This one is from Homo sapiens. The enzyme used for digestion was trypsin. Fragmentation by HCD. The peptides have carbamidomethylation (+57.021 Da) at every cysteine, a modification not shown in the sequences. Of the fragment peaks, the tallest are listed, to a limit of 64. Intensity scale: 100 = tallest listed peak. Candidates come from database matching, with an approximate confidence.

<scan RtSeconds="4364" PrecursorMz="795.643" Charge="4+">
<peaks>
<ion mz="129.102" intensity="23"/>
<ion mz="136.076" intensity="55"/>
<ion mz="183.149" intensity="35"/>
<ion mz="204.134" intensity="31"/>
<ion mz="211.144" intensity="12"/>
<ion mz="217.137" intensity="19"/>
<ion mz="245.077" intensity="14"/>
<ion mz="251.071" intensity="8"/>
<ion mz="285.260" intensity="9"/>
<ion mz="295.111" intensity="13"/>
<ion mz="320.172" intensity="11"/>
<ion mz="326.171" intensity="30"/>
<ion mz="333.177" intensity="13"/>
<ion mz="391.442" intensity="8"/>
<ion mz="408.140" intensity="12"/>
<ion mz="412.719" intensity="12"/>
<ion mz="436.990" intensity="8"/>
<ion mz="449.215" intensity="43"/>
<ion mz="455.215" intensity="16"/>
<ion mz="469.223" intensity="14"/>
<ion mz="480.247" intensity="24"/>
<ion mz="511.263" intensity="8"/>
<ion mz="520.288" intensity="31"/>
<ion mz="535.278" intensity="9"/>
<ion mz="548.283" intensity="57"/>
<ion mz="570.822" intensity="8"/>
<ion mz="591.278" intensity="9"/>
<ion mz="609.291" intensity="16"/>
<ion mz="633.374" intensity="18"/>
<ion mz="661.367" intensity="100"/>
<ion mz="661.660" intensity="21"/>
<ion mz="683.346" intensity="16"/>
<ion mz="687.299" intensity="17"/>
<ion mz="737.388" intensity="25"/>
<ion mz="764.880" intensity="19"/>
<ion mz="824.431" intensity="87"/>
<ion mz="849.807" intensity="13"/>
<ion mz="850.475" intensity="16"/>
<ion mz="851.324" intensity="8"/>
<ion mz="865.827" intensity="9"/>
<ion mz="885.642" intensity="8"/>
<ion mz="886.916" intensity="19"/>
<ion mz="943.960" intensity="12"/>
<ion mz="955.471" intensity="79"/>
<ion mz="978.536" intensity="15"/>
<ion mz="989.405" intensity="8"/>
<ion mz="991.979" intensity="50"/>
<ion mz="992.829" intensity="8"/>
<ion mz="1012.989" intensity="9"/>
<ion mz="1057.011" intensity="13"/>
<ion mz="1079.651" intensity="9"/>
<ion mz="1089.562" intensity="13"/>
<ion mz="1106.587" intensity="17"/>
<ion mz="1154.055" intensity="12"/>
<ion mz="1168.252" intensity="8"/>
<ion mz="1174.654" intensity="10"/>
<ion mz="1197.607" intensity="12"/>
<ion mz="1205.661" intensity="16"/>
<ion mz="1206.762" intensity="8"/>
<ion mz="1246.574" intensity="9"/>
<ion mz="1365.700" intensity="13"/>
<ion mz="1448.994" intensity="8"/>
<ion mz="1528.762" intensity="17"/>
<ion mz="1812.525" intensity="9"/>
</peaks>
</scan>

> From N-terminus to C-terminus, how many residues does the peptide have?
It has 26 residues.

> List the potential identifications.
(ac)-HGLEVIYTIEPIDEYCVQQLKEFEGK (confident, 99%)

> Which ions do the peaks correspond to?
ion	m/z
y2	204.134
y3	333.177
y4	480.247
y5	609.291
y6	737.388
y7	850.475
y8	978.536
y9	1106.587
y10	1205.661
y11	1365.700
y11(2+)	683.346
y12	1528.762
y12(2+)	764.880
y14(2+)	886.916
y16(2+)	991.979
y16(3+)	661.660
b8	955.471
b10	1197.607
b24(3+)	992.829
y1-H2O	129.102
y5-H2O	591.278
y9-NH3	1089.562
internal-PID	326.171
internal-DEY	408.140
internal-EPID	455.215
immonium Y	136.076

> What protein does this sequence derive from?
Putative heat shock protein HSP 90-alpha A4 (HSP90AA4P, Q58FG1), residues 222 to 247.

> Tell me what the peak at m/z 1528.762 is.
The m/z 1528.762 peak is y12, meaning the last 12 residues (YCVQQLKEFEGK), charge 1+.

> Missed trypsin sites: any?
Uncut after K21; total 1.

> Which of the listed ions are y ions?
y2, y3, y4, y5, y6, y7, y8, y9, y10, y11, y12, y14 and y16.